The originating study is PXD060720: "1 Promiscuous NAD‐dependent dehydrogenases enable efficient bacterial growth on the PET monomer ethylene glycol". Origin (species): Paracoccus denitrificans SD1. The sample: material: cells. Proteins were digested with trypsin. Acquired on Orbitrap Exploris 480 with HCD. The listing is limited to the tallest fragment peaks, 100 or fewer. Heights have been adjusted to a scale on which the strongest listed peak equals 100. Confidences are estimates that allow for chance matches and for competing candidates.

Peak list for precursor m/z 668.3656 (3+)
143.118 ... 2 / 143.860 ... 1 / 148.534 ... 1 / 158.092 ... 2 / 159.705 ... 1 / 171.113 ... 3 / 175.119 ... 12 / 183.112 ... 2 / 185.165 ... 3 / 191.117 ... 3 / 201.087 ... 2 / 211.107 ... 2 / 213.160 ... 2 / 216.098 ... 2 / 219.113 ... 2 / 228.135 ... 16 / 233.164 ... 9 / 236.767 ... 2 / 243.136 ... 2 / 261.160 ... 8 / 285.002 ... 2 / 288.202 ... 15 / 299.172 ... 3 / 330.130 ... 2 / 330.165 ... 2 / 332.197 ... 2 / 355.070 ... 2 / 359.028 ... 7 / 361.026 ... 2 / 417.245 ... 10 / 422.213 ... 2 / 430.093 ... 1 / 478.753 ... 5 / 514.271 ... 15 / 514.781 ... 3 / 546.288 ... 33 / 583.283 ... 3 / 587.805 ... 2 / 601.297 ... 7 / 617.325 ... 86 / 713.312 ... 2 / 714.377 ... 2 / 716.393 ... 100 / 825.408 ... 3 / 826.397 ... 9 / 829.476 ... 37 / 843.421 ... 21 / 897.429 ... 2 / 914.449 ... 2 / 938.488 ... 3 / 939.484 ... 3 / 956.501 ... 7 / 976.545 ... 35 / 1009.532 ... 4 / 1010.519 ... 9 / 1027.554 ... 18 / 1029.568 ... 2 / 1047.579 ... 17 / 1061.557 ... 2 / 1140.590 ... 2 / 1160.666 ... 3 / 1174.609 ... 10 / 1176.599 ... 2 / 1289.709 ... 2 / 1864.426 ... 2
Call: LNASQSLELAFLVAEELR - very strong, 99%
PTMs: none
Molecular formula: C89H147N23O29
Precursor error: +0.7 ppm
Share of listed intensity explained: 86%
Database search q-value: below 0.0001
Protein match: Phospho-2-dehydro-3-deoxyheptonate aldolase (Pden_3934, A1B906)
Residues: 449-466
Species: Paracoccus denitrificans
Fragment ions: 143.12 internal VA-CO, 158.09 y1-NH3, 171.11 internal VA, 175.12 y1, 185.17 internal LV-CO, 191.12 internal AF-CO, 201.09 internal AE, 211.11 b2-NH3, 213.16 internal LV, 216.10 internal SQ, 219.11 internal AF, 228.14 b2, 233.16 internal FL-CO, 243.14 internal LE, 261.16 internal FL, 288.20 y2, 299.17 b3, 330.13 internal AEE, 330.17 internal SLE, 332.20 internal LAF, 417.25 y3, 546.29 y4, 583.28 b6-H2O, 601.30 b6, 617.33 y5, 714.38 b7, 716.39 y6, 825.41 b8-H2O, 826.40 b8-NH3, 829.48 y7, 843.42 b8, 938.49 b9-H2O, 939.48 b9-NH3, 956.50 b9, 976.55 y8, 1009.53 b10-H2O, 1010.52 b10-NH3, 1029.57 y9-H2O, 1047.58 y9, 1160.67 y10, 1174.61 b11, 1289.71 y11